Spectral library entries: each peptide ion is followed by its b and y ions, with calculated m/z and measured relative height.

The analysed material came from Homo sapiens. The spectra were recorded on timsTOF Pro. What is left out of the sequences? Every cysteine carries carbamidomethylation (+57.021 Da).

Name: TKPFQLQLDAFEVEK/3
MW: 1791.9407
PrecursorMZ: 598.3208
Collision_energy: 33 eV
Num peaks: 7
651.335 999 y5
715.414 474 b6
722.372 696 y6
782.406 818 y13++
837.399 555 y7
843.472 363 b7
950.483 444 y8

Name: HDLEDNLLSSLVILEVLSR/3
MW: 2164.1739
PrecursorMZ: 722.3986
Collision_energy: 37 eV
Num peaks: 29
262.151 752 y2
362.648 383 b6++
366.177 474 b3
415.261 404 y7++
419.190 504 b7++
474.303 308 y4
475.733 449 b8++
519.249 519 b9++
603.346 737 y5
610.247 222 b5
619.307 278 b11++
668.841 620 b12++
716.430 550 y6
724.290 691 b6
725.383 278 b13++
829.514 999 y7
837.374 676 b7
846.446 272 b15++
928.583 772 y8
950.458 131 b8
952.522 368 b17++
1037.490 469 b9
1041.667 363 y9
1124.522 424 b10
1128.699 358 y10
1215.731 394 y11
1237.606 96 b11
1336.674 242 b12
1449.758 106 b13

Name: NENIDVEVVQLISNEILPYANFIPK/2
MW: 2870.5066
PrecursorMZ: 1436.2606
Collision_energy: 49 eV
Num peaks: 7
244.166 100 y2
357.250 533 y3
358.136 999 b3
689.398 488 y6
913.426 633 b8
949.514 644 y8
1062.598 544 y9

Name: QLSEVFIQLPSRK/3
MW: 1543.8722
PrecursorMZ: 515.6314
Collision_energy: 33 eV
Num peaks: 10
390.246 611 y3
487.299 726 y4
557.293 735 b5
600.383 595 y5
652.372 999 y11++
704.361 578 b6
728.441 537 y6
817.445 636 b7
841.525 297 y7
988.594 405 y8

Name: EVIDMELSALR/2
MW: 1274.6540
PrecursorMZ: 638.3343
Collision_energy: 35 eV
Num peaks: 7
446.272 423 y4
559.356 405 y5
588.270 294 b5
688.399 999 y6
819.439 699 y7
934.466 638 y8
1047.550 558 y9

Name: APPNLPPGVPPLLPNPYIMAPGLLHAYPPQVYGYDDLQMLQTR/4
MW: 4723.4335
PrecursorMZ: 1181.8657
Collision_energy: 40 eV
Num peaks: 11
276.167 339 y2
493.277 524 b5
648.350 999 y5
751.851 314 y12++
801.385 567 y13++
843.472 524 b9
962.467 475 y16++
1263.746 382 b13
1338.168 728 y23++
1339.631 314 y11
1401.264 197 b27++

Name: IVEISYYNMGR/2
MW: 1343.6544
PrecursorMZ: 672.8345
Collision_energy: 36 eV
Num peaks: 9
342.202 999 b3
363.181 419 y3
455.286 526 b4
542.318 526 b5
640.287 651 y5
803.350 80 y6
890.383 500 y7
1003.467 518 y8
1132.509 749 y9

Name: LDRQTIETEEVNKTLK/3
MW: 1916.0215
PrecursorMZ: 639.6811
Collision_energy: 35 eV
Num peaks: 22
361.245 236 y3
385.219 213 b3
428.730 393 b7++
479.254 655 b8++
489.340 389 y4
513.278 393 b4
531.295 479 y9++
603.382 363 y5
614.326 999 b5
702.451 408 y6
727.410 232 b6
829.423 284 b14++
831.493 333 y7
844.963 296 y14++
856.452 270 b7
902.476 340 y15++
957.500 191 b8
960.536 142 y8
1061.584 296 y9
1086.543 176 b9
1190.626 157 y10
1215.585 168 b10